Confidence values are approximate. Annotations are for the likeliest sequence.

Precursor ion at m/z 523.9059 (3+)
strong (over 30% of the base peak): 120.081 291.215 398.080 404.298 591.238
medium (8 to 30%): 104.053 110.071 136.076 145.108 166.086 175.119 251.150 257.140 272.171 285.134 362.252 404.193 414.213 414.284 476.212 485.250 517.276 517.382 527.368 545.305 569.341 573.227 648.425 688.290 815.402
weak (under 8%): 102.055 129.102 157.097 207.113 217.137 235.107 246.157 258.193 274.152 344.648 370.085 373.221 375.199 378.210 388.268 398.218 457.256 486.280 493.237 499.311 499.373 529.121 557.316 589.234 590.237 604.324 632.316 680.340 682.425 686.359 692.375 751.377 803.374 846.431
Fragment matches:
404.193  y3
517.276  y4
680.340  y5
751.377  y6
274.152  b1
476.212  b3
591.238  b4
688.290  b5
102.055  y1-H2O
573.227  b4-H2O
246.157  a1
398.218  int(IHF)
414.213  int(YIH)
485.250  int(AYIH)
104.053  immonium M
110.071  immonium H
120.081  immonium F
136.076  immonium Y
145.108  cleaved tag
Sequence: (itraq4)-ESDDPMAYIHFT - secure
PTMs: an iTRAQ 4-plex tag on the N-terminus
Elemental formula: C67[13C]3H100N15[15N]O23S
Theoretical neutral mass: 1568.6939 Da
Precursor error: +1.3 ppm
Explained intensity: 44%
Cleavages seen: 8 of 11
Protein match: Endoplasmin (Hsp90b1, P08113)
Species: Mus musculus
Observed mass: 1568.696 Da
Order not fixed by the main ion series: S2-D3, H10-T12

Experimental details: This sample is of Mus musculus origin. Recorded for this sample: material: sperm; itraq mix: Cmtm4 knockout and wild type. The proteins had been digested by trypsin. Run on Q Exactive.